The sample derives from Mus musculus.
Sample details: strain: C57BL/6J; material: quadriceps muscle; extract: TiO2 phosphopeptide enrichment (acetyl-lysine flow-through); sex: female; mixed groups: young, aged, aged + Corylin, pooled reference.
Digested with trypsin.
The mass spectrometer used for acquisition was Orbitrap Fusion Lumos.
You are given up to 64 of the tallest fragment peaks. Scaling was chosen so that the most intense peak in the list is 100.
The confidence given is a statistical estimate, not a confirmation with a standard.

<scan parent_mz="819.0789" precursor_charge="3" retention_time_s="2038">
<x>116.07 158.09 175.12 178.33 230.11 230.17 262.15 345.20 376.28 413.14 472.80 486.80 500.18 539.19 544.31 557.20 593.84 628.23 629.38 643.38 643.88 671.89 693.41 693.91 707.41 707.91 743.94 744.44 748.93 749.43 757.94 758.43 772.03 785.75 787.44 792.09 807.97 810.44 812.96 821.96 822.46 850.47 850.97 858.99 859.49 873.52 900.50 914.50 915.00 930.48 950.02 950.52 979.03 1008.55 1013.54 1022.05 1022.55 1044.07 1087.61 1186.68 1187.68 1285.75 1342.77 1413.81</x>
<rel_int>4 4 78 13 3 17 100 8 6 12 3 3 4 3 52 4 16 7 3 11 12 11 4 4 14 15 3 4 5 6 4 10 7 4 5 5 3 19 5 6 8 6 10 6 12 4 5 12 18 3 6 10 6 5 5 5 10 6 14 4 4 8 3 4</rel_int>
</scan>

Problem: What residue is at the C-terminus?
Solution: R = arginine.

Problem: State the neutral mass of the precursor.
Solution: 2454.215 Da; that is (m/z − 1.00728) times 3.

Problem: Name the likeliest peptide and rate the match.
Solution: (tmt)-DGNK(tmt)VDVVGATQGQAGSC(triox)SR (very likely, 90%)

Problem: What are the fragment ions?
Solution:
175.12: y1+
262.15: y2+
413.14: y3+
500.18: y4+
557.20: y5+
628.23: y6+
345.20: b1+
873.52: b4+
486.80: b5++
1087.61: b6+
544.31: b6++
1186.68: b7+
593.84: b7++
1285.75: b8+
643.38: b8++
1342.77: b9+
671.89: b9++
1413.81: b10+
707.41: b10++
757.94: b11++
821.96: b12++
850.47: b13++
914.50: b14++
950.02: b15++
1022.05: b17++
158.09: y1-NH3+
539.19: y5-H2O+
748.93: b11-H2O++
812.96: b12-H2O++
1013.54: b17-NH3++
230.11: internal TQ
230.17: tag ion
643.88: b8++ isotope
707.91: b10++ isotope
749.43: b11-H2O++ isotope
822.46: b12++ isotope
850.97: b13++ isotope
915.00: b14++ isotope
950.52: b15++ isotope
1022.55: b17++ isotope
1187.68: b7+ isotope